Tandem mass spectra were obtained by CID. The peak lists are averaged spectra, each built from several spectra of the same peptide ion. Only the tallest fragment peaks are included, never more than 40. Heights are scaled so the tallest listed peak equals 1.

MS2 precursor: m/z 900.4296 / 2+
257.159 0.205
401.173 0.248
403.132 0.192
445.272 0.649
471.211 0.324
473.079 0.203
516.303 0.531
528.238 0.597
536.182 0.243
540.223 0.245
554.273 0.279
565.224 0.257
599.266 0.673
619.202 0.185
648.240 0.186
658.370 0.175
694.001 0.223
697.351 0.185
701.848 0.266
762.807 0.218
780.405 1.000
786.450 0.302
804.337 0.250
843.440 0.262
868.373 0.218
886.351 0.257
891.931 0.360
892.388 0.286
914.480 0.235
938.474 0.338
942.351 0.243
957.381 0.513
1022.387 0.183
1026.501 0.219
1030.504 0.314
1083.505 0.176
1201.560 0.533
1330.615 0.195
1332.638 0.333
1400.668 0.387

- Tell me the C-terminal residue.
  Lysine (K).

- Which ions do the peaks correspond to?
  y4: 445.272
y5: 516.303
y7: 658.370
y8: 786.450
y9: 843.440
y10: 914.480
y13: 1201.560
y16: 1400.668
b6: 471.211
b7: 528.238
b8: 599.266
b11: 886.351
b12: 957.381
y2-18: 257.159
b11-18: 868.373
precursor-17^2: 891.931

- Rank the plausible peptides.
  AADAAAGAGDDAGQAAAAVQK (99%)

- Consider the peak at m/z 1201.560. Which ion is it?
  That's y13 at m/z 1201.560, in other words the last 13 residues (GDDAGQAAAAVQK), charge 1+.